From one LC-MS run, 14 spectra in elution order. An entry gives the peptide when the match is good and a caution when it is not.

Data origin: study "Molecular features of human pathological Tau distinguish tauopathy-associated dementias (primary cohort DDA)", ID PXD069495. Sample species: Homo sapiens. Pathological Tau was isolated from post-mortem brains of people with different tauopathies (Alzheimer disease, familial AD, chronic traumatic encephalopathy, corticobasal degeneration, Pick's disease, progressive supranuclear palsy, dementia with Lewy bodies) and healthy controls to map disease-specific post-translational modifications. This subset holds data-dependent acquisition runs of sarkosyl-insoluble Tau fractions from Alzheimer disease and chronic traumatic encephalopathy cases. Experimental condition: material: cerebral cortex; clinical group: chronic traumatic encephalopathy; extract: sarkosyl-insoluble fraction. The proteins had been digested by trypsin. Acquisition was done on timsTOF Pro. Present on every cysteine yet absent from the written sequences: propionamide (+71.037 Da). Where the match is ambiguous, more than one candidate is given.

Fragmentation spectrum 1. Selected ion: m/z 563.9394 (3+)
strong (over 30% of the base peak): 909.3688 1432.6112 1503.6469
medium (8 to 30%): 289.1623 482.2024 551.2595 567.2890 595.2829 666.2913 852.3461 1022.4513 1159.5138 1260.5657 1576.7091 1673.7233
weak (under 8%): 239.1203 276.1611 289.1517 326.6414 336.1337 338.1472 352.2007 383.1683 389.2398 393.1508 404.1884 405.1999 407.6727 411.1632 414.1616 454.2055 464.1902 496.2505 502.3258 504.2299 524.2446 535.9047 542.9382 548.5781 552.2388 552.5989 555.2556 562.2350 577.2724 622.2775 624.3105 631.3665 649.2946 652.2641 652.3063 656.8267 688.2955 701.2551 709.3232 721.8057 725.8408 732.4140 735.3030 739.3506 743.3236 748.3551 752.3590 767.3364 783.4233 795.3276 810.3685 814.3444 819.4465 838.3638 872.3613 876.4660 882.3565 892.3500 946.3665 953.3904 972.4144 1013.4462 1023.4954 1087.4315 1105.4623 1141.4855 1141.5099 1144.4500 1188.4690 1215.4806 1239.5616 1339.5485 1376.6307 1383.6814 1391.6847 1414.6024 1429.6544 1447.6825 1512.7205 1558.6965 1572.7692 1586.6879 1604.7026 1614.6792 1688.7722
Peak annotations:
389.2398 → y3
407.6727 → b7(2+)
502.3258 → y4
631.3665 → y5
649.2946 → b6-H2O
732.4140 → y6
814.3444 → b7
819.4465 → y7
876.4660 → y8
1023.4954 → y9
1188.4690 → b11
1239.5616 → y11
1376.6307 → y12
1383.6814 → y13-CH4SO
1429.6544 → y13-H2O
1447.6825 → y13
1512.7205 → y14-CH4SO
1558.6965 → y14-H2O
1576.7091 → y14
Candidates:
1) LEAHSEM(ox)GSTEILEK	high, 90%
Source protein: PH and SEC7 domain-containing protein 3 (PSD3, Q9NYI0)
Protein's organism: Homo sapiens
Order not shown by the fragments: S5-E6, L13-K15

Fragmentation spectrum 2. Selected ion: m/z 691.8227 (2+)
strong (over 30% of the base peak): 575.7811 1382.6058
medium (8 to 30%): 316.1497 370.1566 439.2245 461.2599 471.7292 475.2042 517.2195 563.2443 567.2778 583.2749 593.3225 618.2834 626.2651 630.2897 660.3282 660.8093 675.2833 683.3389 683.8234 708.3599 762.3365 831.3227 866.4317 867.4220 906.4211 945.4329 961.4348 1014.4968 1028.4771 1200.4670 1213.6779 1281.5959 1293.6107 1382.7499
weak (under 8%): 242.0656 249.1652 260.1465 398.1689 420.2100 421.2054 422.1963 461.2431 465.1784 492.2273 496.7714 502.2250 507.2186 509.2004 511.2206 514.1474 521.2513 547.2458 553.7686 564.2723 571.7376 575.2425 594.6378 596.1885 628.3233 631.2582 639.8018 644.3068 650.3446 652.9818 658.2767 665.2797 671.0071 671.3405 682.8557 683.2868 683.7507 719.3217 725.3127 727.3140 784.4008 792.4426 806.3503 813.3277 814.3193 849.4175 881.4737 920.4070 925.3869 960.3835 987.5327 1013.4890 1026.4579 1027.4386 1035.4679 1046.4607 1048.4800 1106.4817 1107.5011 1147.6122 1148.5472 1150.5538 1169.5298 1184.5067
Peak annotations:
370.1566 → b3
421.2054 → y3-H2O
422.1963 → y3-NH3
439.2245 → y3
517.2195 → b4
567.2778 → y10-NH3(2+)
575.7811 → y10(2+)
675.2833 → b6
708.3599 → y6
866.4317 → y8
1013.4890 → y9
1107.5011 → b10
1150.5538 → y10
1281.5959 → y11
Candidates:
1) TMHFGTPTAYEK	very high, 99%
Source protein: Xaa-Pro aminopeptidase 1 (XPNPEP1, Q9NQW7)
Protein's organism: Homo sapiens
Order not shown by the fragments: G5-T6, P7-A9, E11-K12

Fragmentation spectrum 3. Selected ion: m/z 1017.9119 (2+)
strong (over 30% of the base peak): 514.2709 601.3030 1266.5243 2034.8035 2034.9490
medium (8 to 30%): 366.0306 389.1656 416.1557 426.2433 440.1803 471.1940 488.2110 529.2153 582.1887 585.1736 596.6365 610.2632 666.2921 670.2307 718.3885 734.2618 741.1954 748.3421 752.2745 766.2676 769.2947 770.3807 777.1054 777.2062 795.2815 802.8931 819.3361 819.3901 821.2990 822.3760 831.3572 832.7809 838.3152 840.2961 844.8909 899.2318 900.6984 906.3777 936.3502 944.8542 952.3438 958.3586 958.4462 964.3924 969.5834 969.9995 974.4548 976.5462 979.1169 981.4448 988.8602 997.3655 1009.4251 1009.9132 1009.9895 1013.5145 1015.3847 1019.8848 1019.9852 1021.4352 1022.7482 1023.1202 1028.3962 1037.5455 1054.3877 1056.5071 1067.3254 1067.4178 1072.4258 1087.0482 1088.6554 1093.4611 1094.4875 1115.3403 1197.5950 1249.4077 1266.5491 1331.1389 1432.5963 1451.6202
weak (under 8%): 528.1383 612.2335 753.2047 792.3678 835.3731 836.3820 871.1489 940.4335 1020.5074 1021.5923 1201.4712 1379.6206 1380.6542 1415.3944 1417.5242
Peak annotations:
514.2709 → y5
601.3030 → y6
670.2307 → b5
748.3421 → y7
752.2745 → b6-NH3
769.2947 → b6
835.3731 → y8
836.3820 → y8+i
997.3655 → b8-NH3
1021.4352 → y10
1054.3877 → b9-NH3
1266.5243 → y12
2034.8035 → parent
Candidates:
1) SNCYMVCAGESM(ox)SPGQGR	high, 90%
Source protein: Ryanodine receptor 2 (RYR2, Q92736)
Protein's organism: Homo sapiens
Order not shown by the fragments: S1-M5, C7-A8, G9-E10, P14-R18

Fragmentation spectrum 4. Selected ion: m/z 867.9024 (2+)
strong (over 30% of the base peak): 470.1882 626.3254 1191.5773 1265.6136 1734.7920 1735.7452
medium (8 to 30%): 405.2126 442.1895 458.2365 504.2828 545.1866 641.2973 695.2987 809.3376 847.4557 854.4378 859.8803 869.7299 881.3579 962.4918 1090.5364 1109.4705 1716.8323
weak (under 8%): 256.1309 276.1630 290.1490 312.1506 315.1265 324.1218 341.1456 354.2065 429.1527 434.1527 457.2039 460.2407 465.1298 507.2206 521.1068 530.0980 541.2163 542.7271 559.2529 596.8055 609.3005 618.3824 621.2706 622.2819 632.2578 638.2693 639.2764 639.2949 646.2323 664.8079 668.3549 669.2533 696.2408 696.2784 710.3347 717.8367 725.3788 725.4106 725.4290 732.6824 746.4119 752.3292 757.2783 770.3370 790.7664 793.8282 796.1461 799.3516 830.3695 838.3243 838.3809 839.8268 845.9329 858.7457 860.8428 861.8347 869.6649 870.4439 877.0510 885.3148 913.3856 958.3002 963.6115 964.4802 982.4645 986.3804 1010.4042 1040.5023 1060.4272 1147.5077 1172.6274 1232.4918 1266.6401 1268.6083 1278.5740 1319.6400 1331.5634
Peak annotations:
256.1309 → a3
290.1490 → y2
341.1456 → b4
458.2365 → y4
470.1882 → b5
609.3005 → y6-NH3
626.3254 → y6
695.2987 → b8
854.4378 → y8
881.3579 → b10
1010.4042 → b11
1040.5023 → y10
1109.4705 → b12
1265.6136 → y13
1734.7920 → parent
Candidates:
1) DPAGEPAGGEEVPAPADR	very high, 98%
Source protein: APC membrane recruitment protein 2 (AMER2, Q8N7J2)
Protein's organism: Homo sapiens
Order not shown by the fragments: D1-G4, P6-G8, G9-E10, P13-A14, P15-A16, D17-R18

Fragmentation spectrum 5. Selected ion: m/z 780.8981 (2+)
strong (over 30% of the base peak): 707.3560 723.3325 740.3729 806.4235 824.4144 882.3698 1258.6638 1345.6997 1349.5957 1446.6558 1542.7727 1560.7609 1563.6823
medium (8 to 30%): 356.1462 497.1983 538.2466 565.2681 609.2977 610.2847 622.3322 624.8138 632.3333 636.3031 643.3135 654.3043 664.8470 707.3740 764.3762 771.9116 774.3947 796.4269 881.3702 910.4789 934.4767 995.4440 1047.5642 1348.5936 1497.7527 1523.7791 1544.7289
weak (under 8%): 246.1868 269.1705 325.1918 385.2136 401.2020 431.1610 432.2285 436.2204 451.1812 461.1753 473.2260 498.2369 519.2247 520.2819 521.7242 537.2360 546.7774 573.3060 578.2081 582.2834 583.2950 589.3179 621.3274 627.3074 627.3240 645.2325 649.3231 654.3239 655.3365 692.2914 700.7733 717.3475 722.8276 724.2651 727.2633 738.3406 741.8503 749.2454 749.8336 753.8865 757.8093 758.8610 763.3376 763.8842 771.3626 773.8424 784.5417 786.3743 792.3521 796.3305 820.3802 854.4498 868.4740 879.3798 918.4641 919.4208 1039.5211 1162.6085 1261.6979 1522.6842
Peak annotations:
497.1983 → b5-NH3
609.2977 → b6-H2O
610.2847 → b6-NH3
621.3274 → y12-NH3(2+)
627.3074 → b6
707.3560 → y7
738.3406 → b7-NH3
806.4235 → y8
934.4767 → y9
1047.5642 → y10
1258.6638 → y12
1345.6997 → y13
Candidates:
1) QSSPNLQVSSDGTLK	high, 90%
Source protein: Protocadherin gamma-C5 (PCDHGC5, Q9Y5F6)
Protein's organism: Homo sapiens
Order not shown by the fragments: Q1-S2, P4-N5, S9-K15

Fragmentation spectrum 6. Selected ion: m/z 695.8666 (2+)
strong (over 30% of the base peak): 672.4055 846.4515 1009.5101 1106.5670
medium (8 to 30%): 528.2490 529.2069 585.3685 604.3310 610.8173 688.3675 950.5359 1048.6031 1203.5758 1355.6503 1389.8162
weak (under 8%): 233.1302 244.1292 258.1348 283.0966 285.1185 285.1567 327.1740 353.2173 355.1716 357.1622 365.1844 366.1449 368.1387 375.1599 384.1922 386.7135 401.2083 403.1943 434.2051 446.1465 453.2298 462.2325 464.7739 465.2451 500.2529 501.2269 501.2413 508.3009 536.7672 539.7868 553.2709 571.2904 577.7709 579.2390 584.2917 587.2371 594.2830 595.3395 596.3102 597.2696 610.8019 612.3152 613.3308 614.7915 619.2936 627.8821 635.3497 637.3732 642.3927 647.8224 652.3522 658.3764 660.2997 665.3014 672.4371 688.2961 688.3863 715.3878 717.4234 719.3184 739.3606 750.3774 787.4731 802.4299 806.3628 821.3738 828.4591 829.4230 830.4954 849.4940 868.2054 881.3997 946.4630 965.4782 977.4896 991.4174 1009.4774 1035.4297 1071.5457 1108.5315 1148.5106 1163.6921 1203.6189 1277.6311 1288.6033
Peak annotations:
285.1567 → b3
365.1844 → b4-NH3
528.2490 → b5-NH3
585.3685 → y5
610.8019 → y10(2+)
672.4055 → y6
719.3184 → b6
806.3628 → b7
829.4230 → y7-NH3
846.4515 → y7
1009.5101 → y8
1106.5670 → y9
1203.5758 → y10-NH3
1277.6311 → y11
Candidates:
1) LGNPYCSPTLVR	very high, 99%
Source protein: SH2 domain-containing protein 5 (SH2D5, Q6ZV89)
Protein's organism: Homo sapiens
Order not shown by the fragments: P8-R12

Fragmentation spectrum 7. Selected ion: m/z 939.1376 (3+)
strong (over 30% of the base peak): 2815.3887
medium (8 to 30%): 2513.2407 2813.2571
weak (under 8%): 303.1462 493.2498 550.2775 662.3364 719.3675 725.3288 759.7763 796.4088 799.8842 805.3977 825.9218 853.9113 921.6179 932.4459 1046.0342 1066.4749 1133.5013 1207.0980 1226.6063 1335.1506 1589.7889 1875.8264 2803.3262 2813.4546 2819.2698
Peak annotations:
303.1462 → b2
662.3364 → b11(2+)
725.3288 → y5
825.9218 → b14(2+)
1046.0342 → b18(2+)
1226.6063 → b10
1335.1506 → b22(2+)
1589.7889 → y13
2513.2407 → y21
2815.3887 → parent
Candidates:
1) CKPVNTFVHEPLVDVQNVCFQEK	high, 90%
Source protein: Ribonuclease pancreatic (RNASE1, P07998)
Protein's organism: Homo sapiens
Order not shown by the fragments: C1-K2, P3-E10, L12-D14, V15-V18, C19-E22

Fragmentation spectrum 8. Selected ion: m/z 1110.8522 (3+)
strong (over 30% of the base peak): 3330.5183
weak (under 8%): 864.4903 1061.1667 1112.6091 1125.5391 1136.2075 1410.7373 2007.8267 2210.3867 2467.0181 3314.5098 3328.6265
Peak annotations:
864.4903 → y8
1112.6091 → y10
1410.7373 → y13
2007.8267 → b19
2467.0181 → b23
3330.5183 → parent
Candidates:
1) GEGSSSFLSETCHEDPSVSPNFTPPNPQALK	low, 60%
2) something else	low, 40%

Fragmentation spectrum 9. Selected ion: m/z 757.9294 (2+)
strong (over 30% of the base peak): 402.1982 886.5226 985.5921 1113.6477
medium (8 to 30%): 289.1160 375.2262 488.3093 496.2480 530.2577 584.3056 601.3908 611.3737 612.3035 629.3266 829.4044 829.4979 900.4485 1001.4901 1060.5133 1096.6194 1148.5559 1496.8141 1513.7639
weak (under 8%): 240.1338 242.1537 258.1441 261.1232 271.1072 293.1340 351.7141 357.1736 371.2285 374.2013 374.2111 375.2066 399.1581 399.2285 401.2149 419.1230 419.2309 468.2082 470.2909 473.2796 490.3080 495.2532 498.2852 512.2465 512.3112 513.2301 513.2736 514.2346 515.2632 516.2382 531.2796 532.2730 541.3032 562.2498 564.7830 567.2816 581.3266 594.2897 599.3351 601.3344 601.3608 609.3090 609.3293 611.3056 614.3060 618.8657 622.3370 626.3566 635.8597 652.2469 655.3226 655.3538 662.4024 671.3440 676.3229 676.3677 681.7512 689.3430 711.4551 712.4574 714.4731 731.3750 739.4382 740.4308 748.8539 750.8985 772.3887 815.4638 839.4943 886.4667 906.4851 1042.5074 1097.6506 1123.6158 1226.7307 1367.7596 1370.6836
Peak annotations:
258.1441 → y2-H2O
261.1232 → a3
271.1072 → b3-H2O
289.1160 → b3
374.2013 → a4
375.2262 → y3
402.1982 → b4
470.2909 → y4-H2O
488.3093 → y4
512.2465 → b5-H2O
513.2301 → b5-NH3
530.2577 → b5
601.3344 → a6
601.3908 → y5
611.3056 → b6-H2O
612.3035 → b6-NH3
629.3266 → b6
714.4731 → y6
829.4979 → y7
886.5226 → y8
985.5921 → y9
1096.6194 → y10-NH3
1113.6477 → y10
1123.6158 → b11-NH3
1226.7307 → y11
Candidates:
1) SSNIQVGDLIIVEK	very high, 99%
Source protein: Probable phospholipid-transporting ATPase IIA (ATP9A, O75110)
Protein's organism: Homo sapiens
Order not shown by the fragments: S1-N3, V12-K14

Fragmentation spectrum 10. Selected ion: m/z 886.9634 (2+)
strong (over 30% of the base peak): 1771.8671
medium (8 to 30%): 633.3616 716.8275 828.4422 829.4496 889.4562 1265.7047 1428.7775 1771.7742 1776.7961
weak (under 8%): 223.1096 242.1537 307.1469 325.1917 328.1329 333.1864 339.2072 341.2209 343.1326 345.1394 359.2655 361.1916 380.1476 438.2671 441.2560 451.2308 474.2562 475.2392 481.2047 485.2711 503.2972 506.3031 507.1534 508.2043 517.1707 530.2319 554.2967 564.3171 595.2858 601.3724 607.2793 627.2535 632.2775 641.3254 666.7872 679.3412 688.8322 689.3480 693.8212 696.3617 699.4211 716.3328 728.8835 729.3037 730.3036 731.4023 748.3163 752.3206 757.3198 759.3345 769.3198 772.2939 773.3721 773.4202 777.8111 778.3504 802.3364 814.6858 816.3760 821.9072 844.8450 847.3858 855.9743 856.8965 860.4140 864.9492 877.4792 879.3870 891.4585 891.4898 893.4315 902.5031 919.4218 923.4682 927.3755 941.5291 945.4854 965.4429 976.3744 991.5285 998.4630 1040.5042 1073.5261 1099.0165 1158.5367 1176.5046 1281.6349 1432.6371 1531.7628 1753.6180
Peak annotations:
345.1394 → b3
485.2711 → y4-H2O
508.2043 → b4
633.3616 → y11(2+)
731.4023 → y6
828.4422 → y7
941.5291 → y8
945.4854 → b8
1265.7047 → y11
1428.7775 → y12
Candidates:
1) NTEYPLNLPVEDIQK	high, 90%
Source protein: MORC family CW-type zinc finger protein 3 (MORC3, Q14149)
Protein's organism: Homo sapiens
Order not shown by the fragments: N1-E3, P5-N7, V10-K15

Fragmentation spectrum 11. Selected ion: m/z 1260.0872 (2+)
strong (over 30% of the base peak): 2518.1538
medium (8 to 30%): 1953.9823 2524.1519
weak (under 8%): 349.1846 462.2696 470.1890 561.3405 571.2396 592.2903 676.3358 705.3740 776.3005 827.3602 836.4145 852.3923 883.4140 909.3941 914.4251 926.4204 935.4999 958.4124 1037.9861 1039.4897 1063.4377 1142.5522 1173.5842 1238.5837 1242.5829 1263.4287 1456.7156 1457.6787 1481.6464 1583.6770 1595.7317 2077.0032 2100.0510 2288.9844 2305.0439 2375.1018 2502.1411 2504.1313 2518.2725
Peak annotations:
776.3005 → b9
1063.4377 → b11
1173.5842 → y10
1456.7156 → y12
2375.1018 → y21
Candidates:
1) SGAGTEDSACIPWAYYSTVDQVK	low, 60%
2) TDLNPDNLQGGDDLDPNYVLSSR isolated at M+1	very low, 5%
3) something else	very low, 35%

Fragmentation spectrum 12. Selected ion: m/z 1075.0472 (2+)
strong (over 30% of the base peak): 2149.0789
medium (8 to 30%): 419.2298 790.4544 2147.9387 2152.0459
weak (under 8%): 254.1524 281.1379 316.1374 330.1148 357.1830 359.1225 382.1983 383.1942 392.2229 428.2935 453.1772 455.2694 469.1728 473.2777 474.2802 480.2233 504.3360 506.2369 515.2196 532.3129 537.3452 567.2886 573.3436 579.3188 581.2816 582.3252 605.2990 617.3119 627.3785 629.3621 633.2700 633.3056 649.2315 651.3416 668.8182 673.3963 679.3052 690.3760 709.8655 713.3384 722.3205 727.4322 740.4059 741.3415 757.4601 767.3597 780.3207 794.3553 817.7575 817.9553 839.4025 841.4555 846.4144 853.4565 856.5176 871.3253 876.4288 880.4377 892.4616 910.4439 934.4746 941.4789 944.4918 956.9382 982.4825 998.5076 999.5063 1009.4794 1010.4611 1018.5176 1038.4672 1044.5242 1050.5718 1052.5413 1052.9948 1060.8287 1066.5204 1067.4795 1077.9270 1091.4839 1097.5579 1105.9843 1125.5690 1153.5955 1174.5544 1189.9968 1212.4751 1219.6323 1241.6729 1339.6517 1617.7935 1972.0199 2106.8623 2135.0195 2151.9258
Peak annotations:
537.3452 → b5
651.3416 → y5
839.4025 → y7
910.4439 → y8
941.4789 → b9
1009.4794 → y19-H2O(2+)
1018.5176 → y19(2+)
1066.5204 → parent-NH3(2+)
2149.0789 → parent
Candidates:
1) LPNLVDM(ox)AAQVAAGMAYIER	high, 90%
Source protein: Tyrosine-protein kinase Fyn (FYN, P06241)
Protein's organism: Homo sapiens
Order not shown by the fragments: P2-V5, D6-A9, Q10-A12, G14-M15, A16-R20

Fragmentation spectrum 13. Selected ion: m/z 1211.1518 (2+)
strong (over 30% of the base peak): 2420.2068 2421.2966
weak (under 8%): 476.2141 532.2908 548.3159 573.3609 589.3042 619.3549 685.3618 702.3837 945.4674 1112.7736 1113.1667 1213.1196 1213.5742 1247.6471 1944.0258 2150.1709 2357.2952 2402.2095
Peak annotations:
548.3159 → y4
619.3549 → b6
2150.1709 → y19
2421.2966 → parent
Candidates:
1) LASPIHPDVVMLIAFPGDILM(ox)R	very low, 35%
2) LASPIHPDVVM(ox)LIAFPGDILMR	very low, 25%
3) something else	low, 40%

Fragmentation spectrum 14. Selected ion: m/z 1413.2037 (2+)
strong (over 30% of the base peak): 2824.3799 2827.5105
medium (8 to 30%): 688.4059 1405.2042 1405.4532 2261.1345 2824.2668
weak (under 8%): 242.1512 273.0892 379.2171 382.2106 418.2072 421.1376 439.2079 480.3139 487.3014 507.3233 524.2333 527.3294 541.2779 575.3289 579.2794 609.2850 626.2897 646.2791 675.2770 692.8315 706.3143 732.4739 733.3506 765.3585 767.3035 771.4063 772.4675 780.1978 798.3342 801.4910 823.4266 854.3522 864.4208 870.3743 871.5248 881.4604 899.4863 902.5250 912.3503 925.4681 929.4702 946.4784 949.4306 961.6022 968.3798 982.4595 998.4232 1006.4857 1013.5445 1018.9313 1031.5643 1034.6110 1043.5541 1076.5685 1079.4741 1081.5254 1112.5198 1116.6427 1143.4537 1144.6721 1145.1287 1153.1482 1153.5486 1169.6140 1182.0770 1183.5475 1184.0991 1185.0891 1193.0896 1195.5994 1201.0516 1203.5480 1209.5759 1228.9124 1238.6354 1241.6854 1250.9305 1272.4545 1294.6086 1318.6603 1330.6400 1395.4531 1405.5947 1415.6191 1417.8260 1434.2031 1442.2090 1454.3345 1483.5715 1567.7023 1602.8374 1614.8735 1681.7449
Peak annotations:
242.1512 → b3
507.3233 → b6-H2O
688.4059 → b7
801.4910 → b8
870.3743 → y7
902.5250 → b9
998.4232 → y8
1031.5643 → b10
1144.6721 → b11
1241.6854 → b12-H2O
1681.7449 → y14
Candidates:
1) ALGAIVYITEIDPICALQACMDGFR	high, 90%
Source protein: S-adenosylhomocysteine hydrolase-like protein 1 (AHCYL1, O43865)
Protein's organism: Homo sapiens
Order not shown by the fragments: A1-G3, A4-Y7, D12-L17, A19-R25